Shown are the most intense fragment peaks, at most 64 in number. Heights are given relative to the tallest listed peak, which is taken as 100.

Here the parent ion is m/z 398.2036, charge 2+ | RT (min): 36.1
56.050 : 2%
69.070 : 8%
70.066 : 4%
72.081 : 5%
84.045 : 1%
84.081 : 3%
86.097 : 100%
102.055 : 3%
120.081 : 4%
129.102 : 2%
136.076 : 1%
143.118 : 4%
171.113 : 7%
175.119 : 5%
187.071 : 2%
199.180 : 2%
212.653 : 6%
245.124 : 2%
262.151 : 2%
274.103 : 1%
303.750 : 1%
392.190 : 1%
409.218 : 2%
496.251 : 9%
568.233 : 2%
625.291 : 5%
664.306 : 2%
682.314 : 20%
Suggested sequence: IGESFSR (prob. 99%)
Elemental formula: C34H54N10O12 | Monoisotopic mass: 794.3923 Da | Matched intensity: 82% | Precursor neutral mass: 794.393 Da | Order taken from the database: none
Fragment ions: imm(L/I) at 86.10 | y6 at 682.31 | y4 at 496.25 | b2 at 171.11 | y1 at 175.12 | y5 at 625.29 | imm(F) at 120.08 | a2 at 143.12 | imm(E) at 102.06 | y3 at 409.22 | y2 at 262.15 | y2-NH3 at 245.12 | internal GE at 187.07 | y6-H2O at 664.31 | imm(E-H2O) at 84.05 | internal GES at 274.10 | y3-NH3 at 392.19

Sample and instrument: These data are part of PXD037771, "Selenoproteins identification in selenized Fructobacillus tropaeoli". Sample source (organism): Fructobacillus tropaeoli. Sample details: strain: CRL 2034; material: cell-free extract; medium: MRSf; time: 24 h growth; extract: size-exclusion chromatography selenium peak fraction, trypsin digest. Proteins were proteolysed with trypsin. Acquisition details: instrument Q Exactive HF, fragmentation HCD.